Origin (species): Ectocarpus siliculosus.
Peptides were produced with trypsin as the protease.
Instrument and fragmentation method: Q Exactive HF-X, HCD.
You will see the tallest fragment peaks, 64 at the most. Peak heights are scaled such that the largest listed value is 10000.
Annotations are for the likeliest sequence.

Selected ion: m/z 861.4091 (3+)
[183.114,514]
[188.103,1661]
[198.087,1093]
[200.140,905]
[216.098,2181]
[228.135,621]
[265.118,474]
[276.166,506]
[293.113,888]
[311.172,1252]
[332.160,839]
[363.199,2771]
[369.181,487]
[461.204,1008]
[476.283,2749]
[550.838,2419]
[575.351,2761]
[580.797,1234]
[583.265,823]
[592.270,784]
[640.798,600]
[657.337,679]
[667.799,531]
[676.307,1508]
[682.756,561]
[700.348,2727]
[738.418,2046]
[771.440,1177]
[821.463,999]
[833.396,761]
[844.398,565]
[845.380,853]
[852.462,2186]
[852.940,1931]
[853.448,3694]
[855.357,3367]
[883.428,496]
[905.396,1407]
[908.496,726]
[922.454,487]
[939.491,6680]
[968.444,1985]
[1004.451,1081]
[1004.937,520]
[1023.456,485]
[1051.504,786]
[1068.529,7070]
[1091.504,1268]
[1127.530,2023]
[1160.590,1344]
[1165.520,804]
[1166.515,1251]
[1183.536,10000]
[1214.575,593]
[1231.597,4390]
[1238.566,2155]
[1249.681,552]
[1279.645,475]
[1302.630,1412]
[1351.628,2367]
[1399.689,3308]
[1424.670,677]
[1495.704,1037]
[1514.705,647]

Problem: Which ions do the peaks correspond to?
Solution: y2 (276.17); y3 (363.20); y4 (476.28); y5 (575.35); y6 (738.42); y7 (852.46); y8 (939.49); y9 (1068.53); y10 (1231.60); y11 (1302.63); y12 (1399.69); y12^2+ (700.35); y20^2+ (1127.53); b2 (216.10); b6 (657.34); b8 (883.43); b11 (1183.54); b11^2+ (592.27); b12^2+ (640.80); b13 (1351.63); b14 (1514.71); y8-17 (922.45); y9-17 (1051.50); y10-17 (1214.58); b2-18 (198.09); b3-18 (311.17); b4-17 (369.18); b11-18 (1165.52); b11-17 (1166.52); b11-18^2+ (583.27); b13-17^2+ (667.80); a2 (188.10); int YE-28 (265.12); int YE (293.11); int PAY (332.16); int PAYE (461.20)

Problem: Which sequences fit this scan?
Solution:
1. NTIGDRPENADPAYESNYVISTR [0.99]

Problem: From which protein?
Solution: Plastid lipid-associated protein/fibrillin conserved domain-containing protein (Esi_0033_0059, D7FXJ9), residues 146 to 168.

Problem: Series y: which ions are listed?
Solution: y2, y3, y4, y5, y6, y7, y8, y9, y10, y11, y12 and y20.

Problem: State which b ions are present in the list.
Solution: b2, b6, b8, b11, b12, b13 and b14.

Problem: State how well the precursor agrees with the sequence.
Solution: Taking 861.4088 as the calculated m/z, the error equals +0.4 ppm.